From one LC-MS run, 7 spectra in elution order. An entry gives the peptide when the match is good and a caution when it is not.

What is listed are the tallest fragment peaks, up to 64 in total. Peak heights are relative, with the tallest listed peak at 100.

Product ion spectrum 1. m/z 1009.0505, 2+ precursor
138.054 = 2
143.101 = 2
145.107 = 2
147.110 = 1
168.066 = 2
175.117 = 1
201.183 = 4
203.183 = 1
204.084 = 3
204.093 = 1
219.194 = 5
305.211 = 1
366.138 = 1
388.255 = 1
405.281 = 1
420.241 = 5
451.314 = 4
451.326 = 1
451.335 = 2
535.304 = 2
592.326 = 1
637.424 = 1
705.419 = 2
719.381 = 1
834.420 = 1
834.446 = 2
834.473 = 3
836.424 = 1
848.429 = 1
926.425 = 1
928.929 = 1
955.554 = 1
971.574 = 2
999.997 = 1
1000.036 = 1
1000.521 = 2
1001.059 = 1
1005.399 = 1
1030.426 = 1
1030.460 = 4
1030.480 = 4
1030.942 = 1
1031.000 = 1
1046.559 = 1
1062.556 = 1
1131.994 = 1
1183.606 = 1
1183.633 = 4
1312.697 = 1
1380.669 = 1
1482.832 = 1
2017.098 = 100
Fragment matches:
mz,ion
175.117,y1
305.211,whole tag
535.304,b2
592.326,b3
705.419,b4
834.446,b5
971.574,y9
1000.036,precursor-18^2
1000.521,precursor-17^2
1183.633,y11
1312.697,y12
2017.098,precursor
Proposed peptides:
1. [iTRAQ8plex]-TEGIEPDLQTQAALAR	0.90

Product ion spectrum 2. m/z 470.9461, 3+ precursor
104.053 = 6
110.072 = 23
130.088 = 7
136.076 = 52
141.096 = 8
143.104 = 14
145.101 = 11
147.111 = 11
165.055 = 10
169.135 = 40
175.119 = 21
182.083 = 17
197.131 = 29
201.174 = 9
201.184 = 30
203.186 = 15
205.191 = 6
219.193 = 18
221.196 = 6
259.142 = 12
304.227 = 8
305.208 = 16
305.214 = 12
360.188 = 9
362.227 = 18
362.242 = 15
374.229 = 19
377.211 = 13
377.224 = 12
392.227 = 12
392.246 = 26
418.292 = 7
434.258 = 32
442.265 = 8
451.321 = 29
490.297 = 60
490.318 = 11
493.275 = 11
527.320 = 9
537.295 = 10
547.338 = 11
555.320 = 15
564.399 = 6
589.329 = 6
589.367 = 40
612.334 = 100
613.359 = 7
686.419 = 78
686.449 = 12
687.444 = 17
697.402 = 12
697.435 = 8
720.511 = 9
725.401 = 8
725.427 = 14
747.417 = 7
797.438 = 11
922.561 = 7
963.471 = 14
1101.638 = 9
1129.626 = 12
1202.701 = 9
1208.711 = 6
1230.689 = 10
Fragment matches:
mz,ion
136.076,Y immonium
175.119,y1
259.142,y2-17
305.214,whole tag
360.188,y3-17
377.211,y3
392.246,b1
490.297,y4
527.320,a2
537.295,b2-18
589.367,y5
612.334,b3
686.419,y6
725.401,b4
Proposed peptides:
1. [iTRAQ8plex]-SYGLPVITTR	0.99

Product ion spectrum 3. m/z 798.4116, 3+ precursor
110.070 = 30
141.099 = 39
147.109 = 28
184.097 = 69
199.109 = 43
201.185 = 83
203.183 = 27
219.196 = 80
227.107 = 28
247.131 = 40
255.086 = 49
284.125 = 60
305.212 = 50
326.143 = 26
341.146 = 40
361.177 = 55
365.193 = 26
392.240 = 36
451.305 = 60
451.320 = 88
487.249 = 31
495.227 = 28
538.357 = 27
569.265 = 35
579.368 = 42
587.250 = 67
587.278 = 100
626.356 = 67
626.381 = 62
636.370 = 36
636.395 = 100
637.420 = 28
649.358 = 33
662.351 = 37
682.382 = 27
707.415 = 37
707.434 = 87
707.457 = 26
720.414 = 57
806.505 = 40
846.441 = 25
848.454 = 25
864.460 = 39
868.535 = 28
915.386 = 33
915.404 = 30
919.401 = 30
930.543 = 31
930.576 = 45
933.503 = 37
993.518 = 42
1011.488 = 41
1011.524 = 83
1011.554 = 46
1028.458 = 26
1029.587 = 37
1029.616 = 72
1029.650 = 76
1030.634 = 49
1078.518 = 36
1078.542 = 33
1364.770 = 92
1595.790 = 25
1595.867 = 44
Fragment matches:
mz,ion
305.212,whole tag
392.240,b1
662.351,y6
933.503,y9
1078.542,b8
Proposed peptides:
1. [iTRAQ8plex]-SNLDDASAPADVSAIGSLETR	0.60

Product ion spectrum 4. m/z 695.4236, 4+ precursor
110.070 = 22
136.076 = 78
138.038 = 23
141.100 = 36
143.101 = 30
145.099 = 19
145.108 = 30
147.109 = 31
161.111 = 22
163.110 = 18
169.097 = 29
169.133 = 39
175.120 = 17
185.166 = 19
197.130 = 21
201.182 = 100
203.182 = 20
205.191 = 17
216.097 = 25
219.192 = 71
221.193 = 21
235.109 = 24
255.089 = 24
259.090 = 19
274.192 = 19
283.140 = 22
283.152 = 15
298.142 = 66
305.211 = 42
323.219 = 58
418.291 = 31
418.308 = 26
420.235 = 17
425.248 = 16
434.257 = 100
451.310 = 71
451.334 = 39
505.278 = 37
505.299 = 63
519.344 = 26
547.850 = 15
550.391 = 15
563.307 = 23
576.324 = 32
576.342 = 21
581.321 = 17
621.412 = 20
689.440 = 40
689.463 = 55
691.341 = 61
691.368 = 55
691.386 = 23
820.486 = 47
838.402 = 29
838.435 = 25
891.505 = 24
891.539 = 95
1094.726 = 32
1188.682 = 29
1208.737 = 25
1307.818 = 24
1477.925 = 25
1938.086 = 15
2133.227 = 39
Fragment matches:
mz,ion
305.211,whole tag
418.291,b1
451.310,y1
519.344,b2
547.850,y4^2
581.321,PAELAV internal
689.440,b4
820.486,b5
891.539,b6
1094.726,y4
1188.682,b9
1208.737,y5
1307.818,y6
1477.925,y8
Proposed peptides:
1. [iTRAQ8plex]-ITIGMAPAELAVVNPNK[iTRAQ8plex]K[iTRAQ8plex]	0.99

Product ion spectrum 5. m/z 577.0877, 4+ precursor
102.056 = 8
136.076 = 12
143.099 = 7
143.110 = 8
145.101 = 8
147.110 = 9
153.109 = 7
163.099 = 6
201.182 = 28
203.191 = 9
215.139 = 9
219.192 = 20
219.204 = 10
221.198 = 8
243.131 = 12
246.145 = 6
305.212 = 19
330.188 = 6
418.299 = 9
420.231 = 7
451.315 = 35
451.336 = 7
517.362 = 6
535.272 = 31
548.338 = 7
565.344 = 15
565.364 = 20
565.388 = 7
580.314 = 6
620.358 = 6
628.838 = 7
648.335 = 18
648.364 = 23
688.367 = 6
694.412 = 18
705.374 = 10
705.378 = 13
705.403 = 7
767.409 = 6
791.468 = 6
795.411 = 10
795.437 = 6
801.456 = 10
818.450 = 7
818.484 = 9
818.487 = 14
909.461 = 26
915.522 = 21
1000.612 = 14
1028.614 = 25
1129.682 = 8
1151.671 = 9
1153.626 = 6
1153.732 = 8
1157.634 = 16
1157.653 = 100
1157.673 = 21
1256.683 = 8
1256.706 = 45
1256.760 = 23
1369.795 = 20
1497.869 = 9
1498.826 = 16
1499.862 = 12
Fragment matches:
mz,ion
102.056,E immonium
305.212,whole tag
451.315,y1
548.338,y2-17
565.364,y2
620.358,b8-17^2
688.367,b3-17
694.412,y3
705.378,b3
801.456,b4-17
915.522,b5
1000.612,a6
1028.614,b6
1157.653,b7
1256.706,b8
1369.795,b9
1498.826,b10
Proposed peptides:
1. [iTRAQ8plex]-ERDIPIEVLELENK[iTRAQ8plex]	0.99

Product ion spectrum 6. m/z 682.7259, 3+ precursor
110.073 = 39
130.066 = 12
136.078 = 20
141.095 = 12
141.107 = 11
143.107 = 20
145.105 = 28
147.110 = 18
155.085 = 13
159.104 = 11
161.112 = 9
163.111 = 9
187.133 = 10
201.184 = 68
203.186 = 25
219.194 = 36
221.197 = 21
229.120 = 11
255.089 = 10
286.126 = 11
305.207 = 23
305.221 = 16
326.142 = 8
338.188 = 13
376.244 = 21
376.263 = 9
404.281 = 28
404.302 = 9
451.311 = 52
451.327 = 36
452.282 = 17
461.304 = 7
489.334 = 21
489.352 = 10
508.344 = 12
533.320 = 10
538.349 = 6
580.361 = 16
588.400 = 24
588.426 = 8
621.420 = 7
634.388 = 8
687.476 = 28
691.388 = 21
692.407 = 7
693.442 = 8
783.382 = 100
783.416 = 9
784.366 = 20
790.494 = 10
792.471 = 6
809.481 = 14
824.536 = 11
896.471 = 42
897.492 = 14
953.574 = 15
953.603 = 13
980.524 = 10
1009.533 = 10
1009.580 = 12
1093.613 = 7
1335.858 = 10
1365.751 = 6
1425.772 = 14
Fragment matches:
mz,ion
110.073,H immonium
376.244,b1
451.311,y1
489.334,b2
508.344,y2
588.400,b3
621.420,y3
687.476,b4
824.536,b5
953.574,b6
980.524,y6
1093.613,y7
1425.772,b10
Proposed peptides:
1. [iTRAQ8plex]-ALVVHELEDDLGK[iTRAQ8plex]	0.99

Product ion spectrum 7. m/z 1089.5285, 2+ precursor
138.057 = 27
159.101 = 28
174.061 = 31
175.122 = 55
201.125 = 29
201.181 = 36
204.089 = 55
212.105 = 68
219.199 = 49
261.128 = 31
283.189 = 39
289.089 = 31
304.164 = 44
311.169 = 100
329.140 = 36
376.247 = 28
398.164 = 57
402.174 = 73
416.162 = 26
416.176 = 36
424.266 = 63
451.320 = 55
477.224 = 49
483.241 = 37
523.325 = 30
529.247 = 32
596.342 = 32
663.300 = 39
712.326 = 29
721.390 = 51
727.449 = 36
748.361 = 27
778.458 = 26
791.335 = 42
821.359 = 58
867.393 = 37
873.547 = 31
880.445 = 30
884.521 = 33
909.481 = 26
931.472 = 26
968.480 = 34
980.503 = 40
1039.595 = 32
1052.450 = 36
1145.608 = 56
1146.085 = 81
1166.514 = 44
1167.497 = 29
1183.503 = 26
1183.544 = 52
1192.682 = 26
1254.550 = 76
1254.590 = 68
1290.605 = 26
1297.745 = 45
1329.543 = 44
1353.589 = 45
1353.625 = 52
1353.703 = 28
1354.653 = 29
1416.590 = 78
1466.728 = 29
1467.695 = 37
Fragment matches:
mz,ion
174.061,b1
175.122,y1
289.089,b2
402.174,b3
477.224,y5
523.325,PNVLV internal
663.300,y7
712.326,b6
821.359,y9
880.445,y18-17^2
1166.514,y12-17
1183.503,y12
1254.550,y13
1353.625,y14
1466.728,y15
Proposed peptides:
1. [Acetyl]-MDIPNVLVASQFSAGEGGGMR	0.99

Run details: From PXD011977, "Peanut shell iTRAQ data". Organism of origin: Arachis hypogaea. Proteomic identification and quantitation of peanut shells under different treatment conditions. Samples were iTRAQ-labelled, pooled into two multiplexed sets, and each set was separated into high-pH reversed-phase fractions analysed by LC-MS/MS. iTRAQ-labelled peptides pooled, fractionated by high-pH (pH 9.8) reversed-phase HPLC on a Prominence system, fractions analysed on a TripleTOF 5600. Proteins were proteolysed with trypsin. The mass spectrometer used for acquisition was TripleTOF 5600.